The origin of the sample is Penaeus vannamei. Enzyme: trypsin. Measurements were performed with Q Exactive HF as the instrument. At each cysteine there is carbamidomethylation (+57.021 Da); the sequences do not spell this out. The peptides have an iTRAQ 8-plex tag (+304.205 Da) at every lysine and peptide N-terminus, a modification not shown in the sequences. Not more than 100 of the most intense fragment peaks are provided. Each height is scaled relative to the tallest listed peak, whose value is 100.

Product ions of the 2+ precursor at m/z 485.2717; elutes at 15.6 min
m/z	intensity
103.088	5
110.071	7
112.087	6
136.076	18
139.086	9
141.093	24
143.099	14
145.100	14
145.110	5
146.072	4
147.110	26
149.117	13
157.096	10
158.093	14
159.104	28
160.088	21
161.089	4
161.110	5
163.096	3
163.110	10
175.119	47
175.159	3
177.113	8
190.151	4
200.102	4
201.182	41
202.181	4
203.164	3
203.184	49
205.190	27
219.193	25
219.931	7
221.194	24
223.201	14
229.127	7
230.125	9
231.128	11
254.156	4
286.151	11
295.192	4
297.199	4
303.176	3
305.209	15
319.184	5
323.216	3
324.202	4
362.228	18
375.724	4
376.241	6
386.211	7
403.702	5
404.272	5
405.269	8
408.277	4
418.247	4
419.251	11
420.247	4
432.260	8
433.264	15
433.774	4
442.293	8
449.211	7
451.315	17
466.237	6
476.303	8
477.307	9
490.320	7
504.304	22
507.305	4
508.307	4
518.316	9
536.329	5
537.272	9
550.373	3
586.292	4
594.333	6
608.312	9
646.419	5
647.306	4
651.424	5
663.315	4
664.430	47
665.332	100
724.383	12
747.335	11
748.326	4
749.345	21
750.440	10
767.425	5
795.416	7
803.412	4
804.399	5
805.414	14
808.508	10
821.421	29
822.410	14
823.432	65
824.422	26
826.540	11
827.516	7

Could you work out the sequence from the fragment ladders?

Neutral precursor mass: 968.529 Da, from m/z 485.2717 at charge 2+.

The y ladder begins at 19.018 (water plus a proton) and is read from the C-terminus:
y1 175.119: +156.101 = R
y? 303.176: +128.057 = possibly Q, or A + G (order not shown)
y? 466.237: +163.061 = Y
y? 537.272: +71.035 = A
y? 608.312: +71.040 = A
Going from the last y ion to the whole peptide (MH+): 361.22 = G with the terminal +304.21

b series, read from the N-terminus, starting from a proton (1.007):
b1 362.228: +361.221 = G with the terminal +304.21
b2 433.264: +71.036 = A
b3 504.304: +71.040 = A
b5 724.383: +220.079 = possibly G + Y (order not shown)
b6 795.416: +71.033 = A
Last b ion to whole peptide (MH+, less water): 156.11 = R

Given the precursor mass, the b ion at 724.383 and the y ion at 303.176 break bonds that are 57.02 apart: G

The matched peptide is GAAYGAR, calculated mass 968.535 Da.

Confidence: near certain
Peak annotations: {"112.087": "immonium R-NH3", "136.076": "immonium Y", "158.093": "y1-NH3", "175.119": "y1", "229.127": "y2-NH3", "286.151": "y3-NH3", "303.176": "y3", "305.209": "whole tag", "362.228": "b1", "405.269": "a2", "433.264": "b2", "449.211": "y4-NH3", "466.237": "y4", "476.303": "a3", "504.304": "b3", "537.272": "y5", "608.312": "y6", "724.383": "b5", "767.425": "a6", "795.416": "b6"}